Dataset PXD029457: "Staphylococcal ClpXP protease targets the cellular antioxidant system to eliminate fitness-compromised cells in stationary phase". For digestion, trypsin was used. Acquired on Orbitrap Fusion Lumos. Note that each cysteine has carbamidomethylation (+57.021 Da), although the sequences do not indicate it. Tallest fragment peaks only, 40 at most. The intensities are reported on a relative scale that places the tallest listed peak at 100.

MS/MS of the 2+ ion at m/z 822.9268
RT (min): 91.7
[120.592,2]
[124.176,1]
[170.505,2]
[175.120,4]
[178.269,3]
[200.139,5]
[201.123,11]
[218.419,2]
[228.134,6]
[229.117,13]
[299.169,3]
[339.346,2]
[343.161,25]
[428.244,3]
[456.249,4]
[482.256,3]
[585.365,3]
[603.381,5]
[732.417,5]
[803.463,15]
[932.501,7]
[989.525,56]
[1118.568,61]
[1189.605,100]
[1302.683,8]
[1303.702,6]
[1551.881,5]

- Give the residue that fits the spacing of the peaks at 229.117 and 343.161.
  Subtraction gives 114.044, which matches the residue mass of asparagine (N) (114.043).

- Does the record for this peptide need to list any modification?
  No, nothing to report.

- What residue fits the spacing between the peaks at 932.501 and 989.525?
  A residue mass of 57.021, that of glycine (G), matches the observed gap of 57.024.

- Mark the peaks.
  175.120	y1 +R
603.381	y5
732.417	y6 +E
803.463	y7 +A
932.501	y8 +E
989.525	y9 +G
1118.568	y10 +E
1189.605	y11 +A
1302.683	y12 +I
229.117	b2 +DL
343.161	b3 +N
456.249	b4 +I
585.365	y5-H2O
201.123	a2
200.139	internal LN-CO
228.134	internal LN
299.169	internal NIA

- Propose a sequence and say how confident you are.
  DLNIAEGEAETTLLR (prob. 0.99)

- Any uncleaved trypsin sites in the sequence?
  It has none.

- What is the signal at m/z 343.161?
  m/z 343.161 = b3; the first 3 residues (DLN), charge 1+.

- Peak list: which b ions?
  b2, b3 and b4.